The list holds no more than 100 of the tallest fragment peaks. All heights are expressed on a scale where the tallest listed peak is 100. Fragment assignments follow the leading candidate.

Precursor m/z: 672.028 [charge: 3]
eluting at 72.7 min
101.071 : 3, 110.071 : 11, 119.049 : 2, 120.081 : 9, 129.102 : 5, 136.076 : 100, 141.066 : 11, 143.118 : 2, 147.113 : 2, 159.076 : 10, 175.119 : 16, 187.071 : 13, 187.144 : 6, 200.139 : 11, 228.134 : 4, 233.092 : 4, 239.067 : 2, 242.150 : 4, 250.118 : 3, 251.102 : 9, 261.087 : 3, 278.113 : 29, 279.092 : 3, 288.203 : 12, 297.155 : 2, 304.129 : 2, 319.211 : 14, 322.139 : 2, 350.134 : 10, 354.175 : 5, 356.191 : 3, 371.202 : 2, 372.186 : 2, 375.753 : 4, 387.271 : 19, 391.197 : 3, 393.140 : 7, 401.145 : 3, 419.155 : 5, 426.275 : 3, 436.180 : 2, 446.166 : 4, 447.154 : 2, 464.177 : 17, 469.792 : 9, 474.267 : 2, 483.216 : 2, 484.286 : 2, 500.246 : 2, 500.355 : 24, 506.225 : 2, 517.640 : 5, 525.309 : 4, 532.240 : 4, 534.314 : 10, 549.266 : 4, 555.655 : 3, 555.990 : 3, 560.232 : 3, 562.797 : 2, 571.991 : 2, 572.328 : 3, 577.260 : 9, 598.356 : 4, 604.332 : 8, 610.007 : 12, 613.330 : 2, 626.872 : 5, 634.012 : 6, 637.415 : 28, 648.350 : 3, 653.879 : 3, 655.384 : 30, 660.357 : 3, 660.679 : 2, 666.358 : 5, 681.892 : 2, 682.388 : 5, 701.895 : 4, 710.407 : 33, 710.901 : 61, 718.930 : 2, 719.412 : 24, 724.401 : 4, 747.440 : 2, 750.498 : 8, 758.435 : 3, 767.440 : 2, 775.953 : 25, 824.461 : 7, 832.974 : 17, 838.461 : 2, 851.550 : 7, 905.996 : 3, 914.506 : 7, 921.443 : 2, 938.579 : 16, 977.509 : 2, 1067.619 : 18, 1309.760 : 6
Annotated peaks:
ion	m/z
Q immonium	101.071
H immonium	110.071
Y immonium	136.076
a2+	159.076
y1+	175.119
b2+	187.071
int NI-CO	200.139
int NI	228.134
int IQ	242.150
int YN-CO	250.118
int YN	278.113
y2+	288.203
y5++	319.211
a3+	322.139
b3+	350.134
int K(+114.04)E-H2O	354.175
int NIQ	356.191
int QK(+114.04)	371.202
int K(+114.04)E	372.186
y6++	375.753
y3+	387.271
int YNI	391.197
int DYN	393.140
y7++	426.275
a4+	436.180
b4-H2O+	446.166
b4-NH3+	447.154
b4+	464.177
y8++	469.792
int IQK(+114.04)	484.286
int QK(+114.04)E	500.246
y4+	500.355
int DYNI	506.225
y9-H2O++	525.309
y9++	534.314
a5+	549.266
y13+++	555.655
y13+++ isotope	555.990
b5-NH3+	560.232
b5+	577.260
y14+++	610.007
int IQK(+114.04)E	613.330
y5+	637.415
y15+++	648.350
y10++	655.384
p-NH3+++	666.358
y11-H2O++	710.407
y11-NH3++	710.901
y11++	719.412
y6+	750.498
y12-NH3++	767.440
y12++	775.953
y13-NH3++	824.461
y13++	832.974
y7+	851.550
y14-NH3++	905.996
y14++	914.506
y8+	938.579
y9+	1067.619
y10+	1309.760
Ranking:
#1 ADYNIQK(+114.04)ESTLHLVLR (50%)
#2 ADYNIQK(+114.04)ESTLHLVIR (50%)
Leucine and isoleucine cannot be told apart here.
Observed mass: 2013.062 Da

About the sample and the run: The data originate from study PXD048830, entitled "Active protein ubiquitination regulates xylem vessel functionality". The sample originates from Arabidopsis thaliana. Recorded for this sample: material: seedling; treatment: dexamethasone (DEX); dose: 10 uM; time: 6 h; medium: Murashige and Skoog medium; extract: ubiquitin remnant (K-ε-GG) peptide immunoprecipitation. enzyme=trypsin. Acquired on Q Exactive Plus with HCD.